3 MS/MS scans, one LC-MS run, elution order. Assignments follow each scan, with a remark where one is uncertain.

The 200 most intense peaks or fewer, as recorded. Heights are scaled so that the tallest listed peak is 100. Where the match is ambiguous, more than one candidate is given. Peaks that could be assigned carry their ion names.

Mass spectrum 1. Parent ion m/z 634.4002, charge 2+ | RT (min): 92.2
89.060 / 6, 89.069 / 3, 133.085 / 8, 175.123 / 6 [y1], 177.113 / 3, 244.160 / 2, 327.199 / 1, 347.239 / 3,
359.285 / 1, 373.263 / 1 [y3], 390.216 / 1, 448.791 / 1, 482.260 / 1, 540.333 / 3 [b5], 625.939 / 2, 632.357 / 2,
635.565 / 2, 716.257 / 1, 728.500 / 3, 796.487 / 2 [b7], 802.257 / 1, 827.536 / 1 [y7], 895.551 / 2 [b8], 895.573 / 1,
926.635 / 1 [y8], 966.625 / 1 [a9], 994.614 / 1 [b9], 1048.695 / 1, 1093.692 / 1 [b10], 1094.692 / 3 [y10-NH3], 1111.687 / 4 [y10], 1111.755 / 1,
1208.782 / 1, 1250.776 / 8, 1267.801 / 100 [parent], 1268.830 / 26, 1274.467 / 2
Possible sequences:
  RGQVVK[Carbamidomethyl]AVVVR: 0.40
  another sequence or form: 0.60

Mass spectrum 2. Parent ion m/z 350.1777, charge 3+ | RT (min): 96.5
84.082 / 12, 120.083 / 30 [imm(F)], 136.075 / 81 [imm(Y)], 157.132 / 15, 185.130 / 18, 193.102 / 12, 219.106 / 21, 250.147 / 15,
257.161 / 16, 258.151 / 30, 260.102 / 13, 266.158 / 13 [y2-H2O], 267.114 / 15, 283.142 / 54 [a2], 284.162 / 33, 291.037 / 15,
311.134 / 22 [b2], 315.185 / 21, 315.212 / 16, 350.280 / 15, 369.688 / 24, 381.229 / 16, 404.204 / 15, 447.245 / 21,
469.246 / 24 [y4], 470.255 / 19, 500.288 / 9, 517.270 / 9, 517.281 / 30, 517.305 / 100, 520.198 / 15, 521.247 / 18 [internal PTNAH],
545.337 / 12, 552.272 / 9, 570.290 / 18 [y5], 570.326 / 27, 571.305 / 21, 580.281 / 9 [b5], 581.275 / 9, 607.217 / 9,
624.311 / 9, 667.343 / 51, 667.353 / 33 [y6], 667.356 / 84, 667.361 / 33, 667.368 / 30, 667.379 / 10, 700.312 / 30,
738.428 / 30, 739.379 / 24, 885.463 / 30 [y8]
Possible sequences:
  YFAPTNAHK: 0.50
  another sequence or form: 0.50

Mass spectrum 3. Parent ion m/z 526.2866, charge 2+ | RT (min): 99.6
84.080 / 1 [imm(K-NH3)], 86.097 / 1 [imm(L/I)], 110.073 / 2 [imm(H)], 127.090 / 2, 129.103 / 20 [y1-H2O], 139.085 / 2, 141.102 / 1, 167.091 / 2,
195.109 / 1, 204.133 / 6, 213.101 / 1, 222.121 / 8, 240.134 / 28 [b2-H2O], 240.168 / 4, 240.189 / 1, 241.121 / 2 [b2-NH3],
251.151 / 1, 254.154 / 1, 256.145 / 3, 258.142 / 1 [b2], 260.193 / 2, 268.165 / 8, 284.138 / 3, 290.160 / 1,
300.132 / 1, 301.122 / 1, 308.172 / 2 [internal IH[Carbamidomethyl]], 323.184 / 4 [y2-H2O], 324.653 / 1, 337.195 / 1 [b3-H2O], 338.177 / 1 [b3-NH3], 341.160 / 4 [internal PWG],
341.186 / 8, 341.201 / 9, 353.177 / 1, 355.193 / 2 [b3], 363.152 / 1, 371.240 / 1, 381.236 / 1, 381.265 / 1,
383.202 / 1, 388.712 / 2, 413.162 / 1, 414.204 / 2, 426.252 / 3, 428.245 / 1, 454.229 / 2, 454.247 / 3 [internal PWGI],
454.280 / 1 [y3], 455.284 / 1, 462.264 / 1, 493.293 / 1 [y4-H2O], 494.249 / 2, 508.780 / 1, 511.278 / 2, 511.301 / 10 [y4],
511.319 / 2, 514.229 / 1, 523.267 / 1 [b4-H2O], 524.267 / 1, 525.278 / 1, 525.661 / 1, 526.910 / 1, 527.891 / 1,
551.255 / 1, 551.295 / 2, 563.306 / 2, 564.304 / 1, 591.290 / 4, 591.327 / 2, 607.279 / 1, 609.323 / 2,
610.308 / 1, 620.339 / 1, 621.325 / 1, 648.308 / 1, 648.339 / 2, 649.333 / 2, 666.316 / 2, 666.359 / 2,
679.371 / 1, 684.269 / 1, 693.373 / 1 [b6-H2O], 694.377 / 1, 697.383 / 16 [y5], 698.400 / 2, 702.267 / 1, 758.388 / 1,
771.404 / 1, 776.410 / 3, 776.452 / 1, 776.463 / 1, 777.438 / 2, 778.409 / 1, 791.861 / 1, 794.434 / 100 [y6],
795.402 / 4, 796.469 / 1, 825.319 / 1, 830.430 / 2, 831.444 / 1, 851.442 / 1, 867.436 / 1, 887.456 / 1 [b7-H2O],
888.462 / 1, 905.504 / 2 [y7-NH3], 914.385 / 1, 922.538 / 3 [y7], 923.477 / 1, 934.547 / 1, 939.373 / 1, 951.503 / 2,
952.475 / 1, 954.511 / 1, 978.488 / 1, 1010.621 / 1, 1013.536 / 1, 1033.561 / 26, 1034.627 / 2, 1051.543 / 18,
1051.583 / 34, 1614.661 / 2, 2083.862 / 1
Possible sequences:
  EKPWGIH[Carbamidomethyl]K: 0.65
  EKPWGIHK[Carbamidomethyl]: 0.10
  another sequence or form: 0.25

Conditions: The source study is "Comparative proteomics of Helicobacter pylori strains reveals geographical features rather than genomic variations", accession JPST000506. The sample: organism: Helicobacter pylori. Cleaved with trypsin.